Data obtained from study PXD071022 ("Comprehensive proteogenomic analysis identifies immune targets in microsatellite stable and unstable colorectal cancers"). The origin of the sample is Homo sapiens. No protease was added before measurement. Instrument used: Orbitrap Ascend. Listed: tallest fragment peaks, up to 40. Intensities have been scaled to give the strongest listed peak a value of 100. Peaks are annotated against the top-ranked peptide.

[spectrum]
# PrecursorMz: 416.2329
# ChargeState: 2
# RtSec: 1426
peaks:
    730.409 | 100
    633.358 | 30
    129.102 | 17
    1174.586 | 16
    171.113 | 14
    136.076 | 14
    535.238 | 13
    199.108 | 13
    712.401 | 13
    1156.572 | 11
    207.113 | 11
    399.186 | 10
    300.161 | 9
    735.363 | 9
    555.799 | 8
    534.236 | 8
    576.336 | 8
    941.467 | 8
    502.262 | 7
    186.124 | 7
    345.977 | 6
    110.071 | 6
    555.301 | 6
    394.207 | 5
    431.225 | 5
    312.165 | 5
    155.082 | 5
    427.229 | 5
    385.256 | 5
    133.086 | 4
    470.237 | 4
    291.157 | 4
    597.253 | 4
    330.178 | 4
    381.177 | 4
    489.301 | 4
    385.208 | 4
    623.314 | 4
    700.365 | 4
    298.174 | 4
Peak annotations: int. PG = 155.082 | a2 = 171.113 | int. GK = 186.124 | b2 = 199.108 | int. GSGK = 330.178 | int. PGSGK = 427.229 | y5 = 489.301 | y6 = 576.336 | y7 = 633.358 | b8 = 700.365 | y8-H2O = 712.401 | y8 = 730.409
Possible identities: {"TPGSGKTAL": "98%"}
Chemical formula: C35H62N10O13
Precursor error: +1.8 ppm
Explained intensity: 49%
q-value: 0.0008
Protein match: ATPase SWSAP1 (SWSAP1, Q6NVH7)
Protein positions: 13-21
Taxon: Homo sapiens
Stretches of unproven order: G5-A8